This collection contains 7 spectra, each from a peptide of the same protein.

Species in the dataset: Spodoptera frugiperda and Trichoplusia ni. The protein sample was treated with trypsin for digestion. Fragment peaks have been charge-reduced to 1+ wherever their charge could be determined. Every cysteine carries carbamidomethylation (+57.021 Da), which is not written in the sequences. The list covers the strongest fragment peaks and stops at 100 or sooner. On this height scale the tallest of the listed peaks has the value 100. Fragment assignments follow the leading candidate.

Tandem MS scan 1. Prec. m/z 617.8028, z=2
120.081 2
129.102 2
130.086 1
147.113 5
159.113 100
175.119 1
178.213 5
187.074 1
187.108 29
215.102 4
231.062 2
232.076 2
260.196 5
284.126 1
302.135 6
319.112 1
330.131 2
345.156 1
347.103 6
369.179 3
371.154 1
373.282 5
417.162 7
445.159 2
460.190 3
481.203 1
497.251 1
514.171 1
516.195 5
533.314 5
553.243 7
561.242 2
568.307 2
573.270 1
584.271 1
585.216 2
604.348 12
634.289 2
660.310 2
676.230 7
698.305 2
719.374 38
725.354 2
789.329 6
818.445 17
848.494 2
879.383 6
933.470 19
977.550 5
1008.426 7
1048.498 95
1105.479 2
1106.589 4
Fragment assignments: y1 +K (147.113); y2 +L (260.196); y3 +I (373.282); y4 +C (533.314); y5 +A (604.348); y6 +D (719.374); y7 +V (818.445); y8 +D (933.470); y9 +D (1048.498); b2 +SV (187.108); b3 +D (302.135); b4 +D (417.162); y1-H2O (129.102); y1-NH3 (130.086); b3-H2O (284.126); a2 (159.113); internal VD (215.102); internal DD (231.062); internal AC (232.076); internal VDD (330.131); internal ACI (345.156); internal DAC (347.103); internal DDVD (445.159); internal DACI (460.190)
First choice: SVDDVDACILK
Posterior probability: 0.99

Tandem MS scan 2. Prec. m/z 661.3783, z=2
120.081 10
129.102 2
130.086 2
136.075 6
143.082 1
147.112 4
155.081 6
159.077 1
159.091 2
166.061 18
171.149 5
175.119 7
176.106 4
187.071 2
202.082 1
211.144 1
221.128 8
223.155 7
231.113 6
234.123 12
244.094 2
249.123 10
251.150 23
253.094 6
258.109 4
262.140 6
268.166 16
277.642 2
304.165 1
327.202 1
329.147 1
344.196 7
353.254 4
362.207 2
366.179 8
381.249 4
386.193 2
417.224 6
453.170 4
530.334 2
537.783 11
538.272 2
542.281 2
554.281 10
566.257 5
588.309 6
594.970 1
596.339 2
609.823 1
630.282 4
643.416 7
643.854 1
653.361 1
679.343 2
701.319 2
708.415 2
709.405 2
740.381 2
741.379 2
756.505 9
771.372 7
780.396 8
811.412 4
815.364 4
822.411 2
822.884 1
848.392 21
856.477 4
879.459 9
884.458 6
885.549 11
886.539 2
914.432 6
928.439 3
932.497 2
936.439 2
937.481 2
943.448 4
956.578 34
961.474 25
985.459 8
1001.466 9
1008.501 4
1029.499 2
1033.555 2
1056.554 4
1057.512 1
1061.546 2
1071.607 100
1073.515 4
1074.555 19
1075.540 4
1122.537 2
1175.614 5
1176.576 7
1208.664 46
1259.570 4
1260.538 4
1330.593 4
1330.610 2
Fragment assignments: y1 +R (175.119); y2 +E (304.165); y4 +LI (530.334); y5 +L (643.416); y6 +I (756.505); y7 +E (885.549); y8 +A (956.578); y9 +D (1071.607); y10 +H (1208.664); b2 +IH (251.150); b3 +D (366.179); b5 +AE (566.257); b6 +I (679.343); a2 (223.155)
First choice: IHDAEILLIER
Posterior probability: 0.99

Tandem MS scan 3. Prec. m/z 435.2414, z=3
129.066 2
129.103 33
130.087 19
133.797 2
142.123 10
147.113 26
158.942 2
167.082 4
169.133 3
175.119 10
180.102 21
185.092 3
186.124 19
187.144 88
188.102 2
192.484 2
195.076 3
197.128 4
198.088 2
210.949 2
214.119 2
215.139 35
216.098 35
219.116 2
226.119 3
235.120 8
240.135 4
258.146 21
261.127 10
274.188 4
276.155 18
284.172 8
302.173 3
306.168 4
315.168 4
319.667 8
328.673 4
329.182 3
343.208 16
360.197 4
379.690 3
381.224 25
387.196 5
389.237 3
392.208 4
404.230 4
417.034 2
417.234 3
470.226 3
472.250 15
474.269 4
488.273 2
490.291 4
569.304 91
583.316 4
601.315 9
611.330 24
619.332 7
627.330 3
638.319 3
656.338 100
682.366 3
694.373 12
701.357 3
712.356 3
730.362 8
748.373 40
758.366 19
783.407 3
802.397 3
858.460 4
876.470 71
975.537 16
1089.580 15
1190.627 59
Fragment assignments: y1 +K (147.113); y2 +E (276.155); y3 +I (389.237); y4 +T (490.291); y5 +E (619.332); y6 +E (748.373); y7 +K (876.470); y8 +V (975.537); y8 2+ (488.273); y9 +N (1089.580); y10 +T (1190.627); b2 +IT (215.139); b3 +N (329.182); y1-H2O (129.103); y1-NH3 (130.087); y2-H2O (258.146); y5-H2O (601.315); y6-H2O (730.362); y7-H2O (858.460); b2-H2O (197.128); a2 (187.144); internal NV-CO (186.124); internal TN-CO (188.102); internal TN-H2O (198.088); internal NV (214.119); internal TN (216.098); internal TNV (315.168)
First choice: ITNVKEETIEK
Posterior probability: 0.99

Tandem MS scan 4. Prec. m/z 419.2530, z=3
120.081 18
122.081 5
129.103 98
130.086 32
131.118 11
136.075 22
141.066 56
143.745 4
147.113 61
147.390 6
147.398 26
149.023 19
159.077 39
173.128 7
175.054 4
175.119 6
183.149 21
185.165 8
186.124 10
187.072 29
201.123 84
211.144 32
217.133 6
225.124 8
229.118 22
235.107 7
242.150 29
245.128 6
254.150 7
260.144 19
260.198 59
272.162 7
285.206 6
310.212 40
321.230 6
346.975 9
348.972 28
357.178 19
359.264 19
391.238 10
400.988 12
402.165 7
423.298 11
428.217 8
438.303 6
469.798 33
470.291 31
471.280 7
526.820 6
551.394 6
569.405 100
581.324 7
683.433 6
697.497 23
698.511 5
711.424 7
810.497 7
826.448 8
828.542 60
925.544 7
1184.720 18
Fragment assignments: y1 +K (147.113); y2 +L (260.198); y3 +V (359.264); y5 +PI (569.405); y5 2+ (285.206); y6 +K (697.497); y7 +M (828.542); y10 +DLQ (1184.720); b2 +AD (187.072); b4 +LQ (428.217); y1-H2O (129.103); y1-NH3 (130.086); y8-NH3 2+ (470.291); a2 (159.077); a3 (272.162); internal PIV (310.212); internal DLQ (357.178); internal PIVL (423.298)
First choice: ADLQMKPIVLK
Posterior probability: 0.99

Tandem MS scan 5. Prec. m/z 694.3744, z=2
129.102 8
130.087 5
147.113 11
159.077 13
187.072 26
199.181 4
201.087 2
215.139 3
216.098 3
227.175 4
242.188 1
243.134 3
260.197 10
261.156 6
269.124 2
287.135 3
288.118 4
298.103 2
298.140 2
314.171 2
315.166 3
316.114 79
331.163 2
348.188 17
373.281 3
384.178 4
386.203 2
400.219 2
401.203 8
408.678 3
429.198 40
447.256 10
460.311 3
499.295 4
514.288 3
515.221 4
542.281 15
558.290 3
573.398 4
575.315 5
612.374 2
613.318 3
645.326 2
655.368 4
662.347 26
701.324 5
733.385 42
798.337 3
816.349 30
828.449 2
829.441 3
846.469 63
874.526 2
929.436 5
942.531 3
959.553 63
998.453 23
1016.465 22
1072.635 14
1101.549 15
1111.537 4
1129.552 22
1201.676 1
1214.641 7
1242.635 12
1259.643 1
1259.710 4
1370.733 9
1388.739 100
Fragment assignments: y1 +K (147.113); y2 +N (261.156); y3 +S (348.188); y4 +V (447.256); y5 +Q (575.315); y6 +S (662.347); y7 +A (733.385); y8 +L (846.469); y9 +I (959.553); y10 +I (1072.635); y11 +E (1201.676); b2 +DA (187.072); b3 +E (316.114); b4 +I (429.198); b5 +I (542.281); b6 +L (655.368); y1-H2O (129.102); y1-NH3 (130.087); y3-NH3 (331.163); y5-NH3 (558.290); y6-NH3 (645.326); y8-NH3 (829.441); y9-NH3 (942.531); b3-H2O (298.103); a2 (159.077); a3 (288.118); a4 (401.203); a5 (514.288); internal II-CO (199.181); internal AE (201.087); internal EI-CO (215.139); internal SQ (216.098); internal II (227.175); internal EI (243.134); internal ASQ-H2O (269.124); internal ASQ (287.135); internal AEI (314.171); internal SQV (315.166); internal ASQV (386.203); internal LASQ (400.219)
First choice: DAEIILASQVSNK
Posterior probability: 0.99

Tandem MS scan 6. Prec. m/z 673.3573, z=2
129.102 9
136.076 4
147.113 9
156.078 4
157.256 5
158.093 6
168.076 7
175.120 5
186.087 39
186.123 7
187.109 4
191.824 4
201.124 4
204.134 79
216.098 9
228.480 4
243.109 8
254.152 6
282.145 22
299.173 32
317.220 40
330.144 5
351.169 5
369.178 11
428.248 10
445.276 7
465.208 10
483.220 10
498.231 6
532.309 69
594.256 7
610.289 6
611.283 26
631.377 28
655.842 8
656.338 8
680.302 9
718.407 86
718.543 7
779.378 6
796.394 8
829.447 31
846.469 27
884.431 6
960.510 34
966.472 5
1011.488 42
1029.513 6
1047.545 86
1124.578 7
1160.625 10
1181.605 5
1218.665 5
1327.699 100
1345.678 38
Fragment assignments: y1 +K (147.113); y2 +G (204.134); y3 +I (317.220); y4 +Q (445.276); y5 +S (532.309); y6 +V (631.377); y7 +S (718.407); y8 +Q (846.469); y9 +N (960.510); y10 +S (1047.545); y11 +L (1160.625); b2 +QG (186.087); b3 +L (299.173); y1-H2O (129.102); y2-H2O (186.123); y2-NH3 (187.109); y4-NH3 (428.248); y8-NH3 (829.447); b2-H2O (168.076); b3-NH3 (282.145); b4-NH3 (369.178); b5-NH3 (483.220); b6-H2O (610.289); b6-NH3 (611.283); b8-H2O (796.394); b10-H2O (1011.488); b11-H2O (1124.578); b12-H2O (1181.605); a2 (158.093); internal LS (201.124); internal QS (216.098); internal NQ (243.109)
First choice: QGLSNQSVSQIGK
Posterior probability: 0.99

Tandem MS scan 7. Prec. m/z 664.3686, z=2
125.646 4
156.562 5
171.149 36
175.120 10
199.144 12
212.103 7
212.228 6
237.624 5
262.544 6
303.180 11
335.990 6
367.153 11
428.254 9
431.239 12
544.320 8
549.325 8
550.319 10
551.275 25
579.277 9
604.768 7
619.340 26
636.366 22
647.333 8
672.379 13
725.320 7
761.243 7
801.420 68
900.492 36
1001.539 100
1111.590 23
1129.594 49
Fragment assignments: y1 +R (175.120); y2 +Q (303.180); y3 +Q (431.239); y4 +L (544.320); y5 +Q (672.379); y6 +E (801.420); y7 +V (900.492); y8 +T (1001.539); y9 +Q (1129.594); b2 +VV (199.144); b4 +QT (428.254); y9-H2O (1111.590); a2 (171.149)
First choice: VVQTVEQLQQR
Posterior probability: 0.99

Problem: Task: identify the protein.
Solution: Nesprin-1-like isoform X1 (LOC113497210, A0A7E5VVT2, Trichoplusia ni).